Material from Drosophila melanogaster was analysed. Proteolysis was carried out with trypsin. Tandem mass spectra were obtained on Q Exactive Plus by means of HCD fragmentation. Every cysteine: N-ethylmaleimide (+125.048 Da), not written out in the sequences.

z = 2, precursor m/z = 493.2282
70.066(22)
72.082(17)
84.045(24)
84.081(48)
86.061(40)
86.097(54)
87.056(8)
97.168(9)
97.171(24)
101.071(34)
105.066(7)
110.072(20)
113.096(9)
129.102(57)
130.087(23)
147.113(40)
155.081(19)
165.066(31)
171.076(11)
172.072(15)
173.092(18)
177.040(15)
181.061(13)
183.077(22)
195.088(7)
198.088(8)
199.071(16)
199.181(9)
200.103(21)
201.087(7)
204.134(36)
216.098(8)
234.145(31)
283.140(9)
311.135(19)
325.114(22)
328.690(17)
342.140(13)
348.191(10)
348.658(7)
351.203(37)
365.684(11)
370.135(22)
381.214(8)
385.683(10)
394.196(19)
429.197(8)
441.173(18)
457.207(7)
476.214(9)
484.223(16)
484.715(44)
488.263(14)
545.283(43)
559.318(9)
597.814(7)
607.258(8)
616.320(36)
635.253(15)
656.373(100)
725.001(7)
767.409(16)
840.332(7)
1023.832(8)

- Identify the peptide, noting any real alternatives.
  {"(-17.03)-QSGNAGHFGK": 0.99}

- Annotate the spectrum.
  84.045: a1+; 84.081: K-NH3 immonium; 87.056: N immonium; 101.071: Q immonium; 110.072: H immonium; 129.102: y1-H2O+; 130.087: y1-NH3+; 147.113: y1+; 171.076: a2+; 181.061: b2-H2O+; 199.071: b2+; 204.134: y2+; 342.140: a4+; 351.203: y3+; 365.684: y7++; 370.135: b4+; 385.683: y8-NH3++; 394.196: y8++; 429.197: y9-NH3++; 441.173: b5+; 484.223: p-H2O++; 484.715: p-NH3++; 488.263: y4+; 545.283: y5+; 607.258: a7+; 616.320: y6+; 635.253: b7+

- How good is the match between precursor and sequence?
  The calculated value is m/z 493.2279, and the resulting error is +0.5 ppm.

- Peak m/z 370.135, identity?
  The peak at m/z 370.135 belongs to b4+, i.e. the first 4 residues (QSGN), charge 1+.

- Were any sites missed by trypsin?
  Zero missed sites.

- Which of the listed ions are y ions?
  y1, y2, y3, y4, y5, y6, y7 and y8.